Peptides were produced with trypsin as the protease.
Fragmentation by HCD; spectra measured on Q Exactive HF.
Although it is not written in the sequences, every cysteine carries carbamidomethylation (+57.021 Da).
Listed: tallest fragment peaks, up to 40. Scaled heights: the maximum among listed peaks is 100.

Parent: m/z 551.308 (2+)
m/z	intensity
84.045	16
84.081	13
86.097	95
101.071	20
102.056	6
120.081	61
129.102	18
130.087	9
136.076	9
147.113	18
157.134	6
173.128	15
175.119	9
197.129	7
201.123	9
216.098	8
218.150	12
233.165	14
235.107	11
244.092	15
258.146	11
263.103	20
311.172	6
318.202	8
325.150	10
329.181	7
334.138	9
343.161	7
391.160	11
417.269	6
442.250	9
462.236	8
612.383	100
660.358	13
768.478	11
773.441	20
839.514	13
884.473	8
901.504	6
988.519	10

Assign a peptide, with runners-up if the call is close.
- FDAGVPVGAIR [very high]

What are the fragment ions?
86.10 is Imm-L/I, 120.08 is Imm-F, 175.12 is y1, 197.13 is int(VP), 235.11 is a2, 244.09 is int(DAG), 263.10 is b2, 334.14 is b3, 343.16 is int(DAGV), 391.16 is b4, 612.38 is y6, 768.48 is y8, 839.51 is y9

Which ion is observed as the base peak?
m/z 612.383 is due to y6, that is, the last 6 residues (PVGAIR), charge 1+.

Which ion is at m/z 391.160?
The ion b4 accounts for m/z 391.160: the first 4 residues (FDAG), charge 1+.

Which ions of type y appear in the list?
y1, y6, y8 and y9.